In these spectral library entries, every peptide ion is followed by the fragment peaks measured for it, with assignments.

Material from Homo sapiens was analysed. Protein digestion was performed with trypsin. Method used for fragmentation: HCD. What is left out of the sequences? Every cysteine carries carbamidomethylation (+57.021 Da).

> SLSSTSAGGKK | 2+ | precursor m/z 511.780
```
[173.128,100] = a2,
[822.428,75] = y9,
[201.123,26] = b2,
[198.197,26],
[735.398,19] = y8,
[808.426,14],
[129.102,12] = y1-H2O,
[137.116,12],
[648.362,11] = y7,
[547.318,9] = y6,
[264.155,8],
[216.097,5] = int(SAG),
[804.417,5] = y9-H2O,
[389.248,5] = y4,
[185.126,5],
[460.285,4] = y5,
[105.066,4],
[737.392,4],
[145.096,4],
[147.112,3] = y1,
[110.071,3],
[282.178,3],
[316.827,3],
[467.259,3],
[186.123,3] = int(GK),
[483.068,3],
[270.144,3] = b3-H2O,
[120.080,3],
[106.184,3],
[869.985,3],
[627.026,3],
[353.650,3],
[694.331,2],
[155.126,2],
[348.116,2],
[109.487,2],
[263.885,2],
[300.152,2],
[220.812,2],
[275.206,2] = y2,
[650.363,2],
[215.773,2],
[630.946,2],
[118.591,2],
[876.336,2],
[177.006,2],
[107.021,2],
[112.281,2]
```
Chance of being right: 0.90

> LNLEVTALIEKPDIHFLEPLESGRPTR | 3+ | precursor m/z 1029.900
```
[932.490,100] = y16^2,
[1061.060,100] = y18^2,
[1117.602,94] = y19^2,
[1260.195,80] = y22^2,
[1174.144,75] = y20^2,
[996.537,74] = y17^2,
[826.449,73] = y14^2,
[228.135,63] = b2,
[1031.554,63],
[506.781,50] = y9^2,
[1209.667,45] = y21^2,
[837.475,36] = b8-NH3,
[854.499,34] = b8,
[741.414,29] = b7,
[1024.235,29] = precursor-H2O^3 M+1,
[470.262,28] = b4,
[724.390,28] = b7-NH3,
[1309.730,25] = y23^2,
[1052.554,24] = y18-NH3^2,
[569.331,23] = b5,
[456.245,23] = int(NLEV),
[967.581,23] = b9,
[673.374,22] = y6,
[341.219,20] = b3,
[723.401,20] = b7-H2O,
[954.196,19] = y25^3,
[873.814,19],
[1012.554,17] = y9,
[1096.627,17] = b10,
[1374.249,15] = y24^2,
[357.177,15] = int(NLE),
[453.236,14] = b4-NH3,
[916.827,13] = y24^3 M+1,
[836.487,13] = b8-H2O,
[1436.797,13] = b13,
[243.134,13] = int(LE),
[373.219,13] = y3,
[1052.057,13] = y18-H2O^2,
[552.304,13] = b5-NH3,
[706.378,12],
[950.565,12] = b9-NH3,
[211.108,12] = b2-NH3,
[624.335,11],
[183.113,10],
[670.375,10] = b6,
[1023.902,10] = precursor-H2O^3,
[425.239,10],
[840.462,10],
[342.200,9] = int(LEV),
[652.368,9] = b6-H2O,
[873.478,9],
[696.395,9],
[337.190,9] = y6^2,
[571.305,9] = y10^2,
[296.197,8],
[627.375,8],
[992.207,8] = y26^3,
[1097.614,8],
[496.280,8],
[949.566,8] = b9-H2O,
[628.335,8],
[524.311,8],
[442.267,8] = a4,
[541.343,8],
[738.410,8],
[1015.548,8],
[609.366,7],
[611.307,7],
[653.356,7] = b6-NH3,
[868.496,7],
[701.378,7] = y12^2,
[1430.783,7] = y25^2,
[769.912,7] = y13^2,
[819.465,7],
[607.305,7],
[1039.064,6],
[916.496,6] = y24^3,
[200.139,6] = a2,
[1011.202,6],
[439.221,6],
[610.314,6],
[1651.879,6] = y14,
[737.418,6],
[851.491,5],
[1038.580,5] = b18^2,
[514.292,5],
[175.119,5] = y1,
[1251.676,5] = b22^2,
[1208.669,5],
[983.539,5],
[755.435,5],
[856.475,5],
[995.525,5] = y9-NH3,
[1109.094,5] = y19-NH3^2,
[1078.615,5] = b10-H2O,
[627.844,5] = y11^2,
[551.320,5] = b5-H2O,
[593.292,5],
[1311.735,5],
[327.204,5]
```
Chance of being right: 0.99

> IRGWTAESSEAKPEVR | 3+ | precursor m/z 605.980
```
[500.281,100] = y4,
[573.300,67],
[129.102,65],
[274.186,40] = y2,
[699.412,33] = y6,
[700.430,31],
[814.417,27] = b7,
[1117.523,26] = b10,
[572.800,23],
[685.375,22] = b6,
[175.118,22] = y1,
[628.375,21] = y5,
[1188.557,19] = b11,
[860.462,19],
[102.055,17] = imm. E,
[110.071,15],
[681.302,15],
[810.346,14],
[828.453,14] = y7,
[915.486,13] = y8,
[147.112,13],
[196.863,12],
[291.165,12],
[572.298,12],
[1002.516,11] = y9,
[559.789,11],
[200.139,11] = int(AK),
[499.264,11],
[614.338,11] = b5,
[1160.566,10] = a11,
[1089.530,10] = a10,
[988.480,10] = b9,
[272.123,10],
[600.313,10] = precursor-H2O^3 M+1,
[970.474,10] = b9-H2O,
[885.467,9],
[130.086,8],
[901.449,8] = b8,
[169.133,8],
[697.265,8],
[501.763,8] = y9^2,
[130.065,7],
[187.143,7],
[405.252,7],
[136.075,7],
[120.081,7],
[657.383,7] = a6,
[568.219,7],
[786.425,7] = a7,
[235.117,6],
[298.096,6],
[599.976,6] = precursor-H2O^3,
[189.086,6],
[960.486,6] = a9,
[883.432,6] = b8-H2O,
[197.128,6],
[161.091,6],
[462.258,6],
[227.102,6] = int(PE),
[587.360,6],
[483.255,6] = y4-NH3,
[250.644,5] = y4^2,
[334.186,5] = b6-H2O^2,
[529.574,5],
[1024.473,5],
[326.170,5] = int(PEV),
[253.164,5] = b2-NH3,
[997.521,5],
[934.376,5],
[549.789,5],
[201.086,4] = int(AE),
[529.240,4],
[923.427,4],
[314.691,4] = y5^2,
[204.133,4],
[249.159,4],
[409.206,4],
[290.133,4],
[347.137,4],
[513.292,4] = b4,
[410.717,4],
[185.127,4],
[112.087,4] = imm. R-NH3,
[201.123,4],
[407.713,4] = b7^2,
[385.207,4],
[239.113,4],
[497.183,4],
[458.247,4] = y8^2,
[895.434,4],
[350.209,4] = y6^2,
[933.376,4],
[771.878,4] = b14^2,
[171.076,4],
[405.725,4] = y7-H2O^2,
[559.284,4],
[873.451,4] = a8,
[215.138,4],
[185.055,4],
[233.131,4]
```
Chance of being right: 0.99

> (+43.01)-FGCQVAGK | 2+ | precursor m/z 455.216
```
[120.081,100] = imm. F,
[163.087,37] = a1,
[719.351,32] = y7,
[275.172,21] = y3,
[129.103,19] = y1-H2O,
[204.135,18] = y2,
[147.113,11] = y1,
[346.118,11] = int(GCQ),
[374.241,10] = y4,
[662.328,9] = y6,
[130.087,9] = y1-NH3,
[133.043,8] = imm. C(cam),
[110.072,7],
[191.082,7] = b1,
[248.104,7] = b2,
[289.097,7] = int(CQ),
[101.072,6] = imm. Q,
[217.137,6],
[136.076,6],
[485.272,6] = y5-NH3,
[141.103,6],
[177.102,6],
[205.098,6],
[502.300,5] = y5,
[445.186,5] = int(GCQV),
[175.120,5],
[183.149,5],
[218.059,5] = int(GC),
[104.053,4],
[186.124,4] = y2-H2O,
[172.116,4],
[102.056,4],
[143.119,3],
[183.113,3],
[388.167,3] = int(CQV),
[331.668,3] = y6^2,
[365.127,3],
[200.140,3] = int(QV-CO),
[860.449,3],
[516.225,2],
[228.134,2] = int(QV),
[391.109,2],
[484.290,2],
[103.055,2],
[356.193,2] = int(QVAG),
[199.181,2],
[702.328,2] = y7-NH3,
[201.124,2],
[255.109,2],
[660.334,2],
[158.093,2],
[741.860,2],
[129.066,2] = int(AG),
[231.076,1],
[222.124,1],
[159.092,1],
[471.205,1],
[132.082,1],
[592.270,1],
[199.071,1],
[260.197,1],
[299.171,1] = int(QVA),
[211.144,1],
[288.203,1],
[645.305,1] = y6-NH3,
[213.088,1],
[235.086,1],
[187.071,1],
[201.033,1],
[417.196,1],
[275.205,1],
[159.077,1],
[257.163,1] = y3-H2O
```
Chance of being right: 0.99